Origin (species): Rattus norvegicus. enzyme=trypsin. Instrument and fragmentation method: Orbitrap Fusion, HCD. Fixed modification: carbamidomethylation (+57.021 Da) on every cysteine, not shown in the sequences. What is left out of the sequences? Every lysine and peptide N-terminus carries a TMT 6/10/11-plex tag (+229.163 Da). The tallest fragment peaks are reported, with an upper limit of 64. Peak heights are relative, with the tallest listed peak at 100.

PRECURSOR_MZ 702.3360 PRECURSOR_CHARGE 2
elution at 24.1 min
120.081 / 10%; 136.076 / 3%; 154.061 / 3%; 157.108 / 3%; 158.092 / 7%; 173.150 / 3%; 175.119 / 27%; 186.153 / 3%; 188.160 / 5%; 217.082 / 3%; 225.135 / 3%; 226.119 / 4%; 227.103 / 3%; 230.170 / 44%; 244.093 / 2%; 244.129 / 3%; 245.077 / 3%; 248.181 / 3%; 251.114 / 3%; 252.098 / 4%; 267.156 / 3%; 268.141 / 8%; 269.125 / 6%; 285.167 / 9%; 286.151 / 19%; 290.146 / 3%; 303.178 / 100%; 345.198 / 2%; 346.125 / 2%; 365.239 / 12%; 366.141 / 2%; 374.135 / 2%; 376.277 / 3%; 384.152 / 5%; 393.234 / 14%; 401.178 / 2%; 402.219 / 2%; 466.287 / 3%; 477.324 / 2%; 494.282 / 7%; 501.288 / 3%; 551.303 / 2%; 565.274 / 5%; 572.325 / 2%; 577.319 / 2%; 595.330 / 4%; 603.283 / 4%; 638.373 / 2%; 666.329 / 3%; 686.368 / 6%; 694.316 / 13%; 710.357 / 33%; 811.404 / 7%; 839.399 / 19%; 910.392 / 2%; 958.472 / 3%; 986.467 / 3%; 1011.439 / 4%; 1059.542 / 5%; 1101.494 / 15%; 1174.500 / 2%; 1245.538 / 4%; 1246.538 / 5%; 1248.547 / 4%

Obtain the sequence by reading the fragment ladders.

The precursor has m/z 702.3360 and charge 2+, which gives a neutral mass of 1402.657 Da.

Reading the y ions from the C-terminus, with water plus a proton (19.018) as the start:
y1 175.119: +156.101 = R
y2 303.178: +128.059 = Q
y4 565.274: +262.096 = a gap, perhaps D + F, or M + M
y5 694.316: +129.042 = E
y7 910.392: +216.076 = a gap, perhaps D + T, or E + S
y8 1011.439: +101.047 = T
From the final y ion to the whole peptide (MH+): 392.23 = Y with the terminal +229.16

Starting from a proton (1.007), the b series reads from the N-terminus:
b1 393.234: +392.227 = Y with the terminal +229.16
b2 494.282: +101.048 = T
b3 595.330: +101.048 = T
b4 710.357: +115.027 = D
b5 839.399: +129.042 = E
b6 986.467: +147.068 = F
b7 1101.494: +115.027 = D
From the final b ion to the whole peptide (MH+ minus water): 284.16 = a gap, perhaps Q + R

The peptide that matches is YTTDEFDQR, with a calculated mass of 1402.657 Da.

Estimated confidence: 99%
Annotation: 175.119 -> y1, 303.178 -> y2, 565.274 -> y4, 694.316 -> y5, 910.392 -> y7, 1011.439 -> y8, 393.234 -> b1, 494.282 -> b2, 595.330 -> b3, 710.357 -> b4, 839.399 -> b5, 986.467 -> b6, 1101.494 -> b7, 157.108 -> y1-H2O, 158.092 -> y1-NH3, 285.167 -> y2-H2O, 286.151 -> y2-NH3, 401.178 -> y3-NH3, 577.319 -> b3-H2O, 365.239 -> a1, 466.287 -> a2, 811.404 -> a5, 958.472 -> a6, 217.082 -> internal TD, 244.093 -> internal DQ, 245.077 -> internal DE, 346.125 -> internal TDE, 120.081 -> Imm-F, 136.076 -> Imm-Y, 230.170 -> intact tag